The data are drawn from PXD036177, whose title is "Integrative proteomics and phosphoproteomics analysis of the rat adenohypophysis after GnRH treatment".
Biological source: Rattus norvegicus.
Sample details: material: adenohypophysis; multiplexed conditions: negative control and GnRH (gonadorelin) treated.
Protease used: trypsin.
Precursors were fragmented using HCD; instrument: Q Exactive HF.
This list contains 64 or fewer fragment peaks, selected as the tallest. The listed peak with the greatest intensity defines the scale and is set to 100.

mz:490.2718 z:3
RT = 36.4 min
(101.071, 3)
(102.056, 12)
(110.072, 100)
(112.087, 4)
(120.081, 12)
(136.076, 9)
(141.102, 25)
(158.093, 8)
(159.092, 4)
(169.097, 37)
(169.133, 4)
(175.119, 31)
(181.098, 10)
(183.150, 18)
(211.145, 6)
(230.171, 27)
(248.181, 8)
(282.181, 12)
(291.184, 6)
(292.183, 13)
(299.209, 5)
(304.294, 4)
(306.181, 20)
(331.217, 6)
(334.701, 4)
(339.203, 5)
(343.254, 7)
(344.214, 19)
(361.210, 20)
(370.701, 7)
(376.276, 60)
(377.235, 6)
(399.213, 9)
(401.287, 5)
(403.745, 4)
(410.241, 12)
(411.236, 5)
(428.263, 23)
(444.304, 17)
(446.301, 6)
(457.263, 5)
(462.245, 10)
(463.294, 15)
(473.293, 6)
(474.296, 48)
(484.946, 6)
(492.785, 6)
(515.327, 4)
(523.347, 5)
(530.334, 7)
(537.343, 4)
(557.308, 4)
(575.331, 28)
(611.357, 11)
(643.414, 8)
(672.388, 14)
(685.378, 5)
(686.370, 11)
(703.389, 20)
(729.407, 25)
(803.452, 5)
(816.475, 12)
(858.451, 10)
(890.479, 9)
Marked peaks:
* 102.06 = immonium E
* 110.07 = immonium H
* 112.09 = immonium R-NH3
* 158.09 = y1-NH3
* 159.09 = immonium W
* 175.12 = y1
* 183.15 = internal PL-CO
* 211.15 = internal PL
* 230.17 = tag ion
* 306.18 = b3++
* 361.21 = b1
* 370.70 = b4++
* 399.21 = b5++
* 446.30 = a2
* 462.25 = y3
* 474.30 = b2
* 575.33 = y4
* 611.36 = b3
* 672.39 = y5
* 729.41 = y6
* 858.45 = y7
Ranked matches: {"(+229.16)-MIHEGPLTWR": "99%"}
Modifications: a TMT 6/10/11-plex tag on the N-terminus
Formula: C64[13C]4H106N17[15N]O16S
Calculated mass: 1467.7859 Da
Mass error: +5.2 ppm
Matched intensity: 48%
Bonds covered: 8 of 9
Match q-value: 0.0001
Protein match: Rho guanine nucleotide exchange factor 11 (Arhgef11, Q9ES67)
Protein positions: 974-983
Taxon: Rattus norvegicus
Observed mass: 1467.794 Da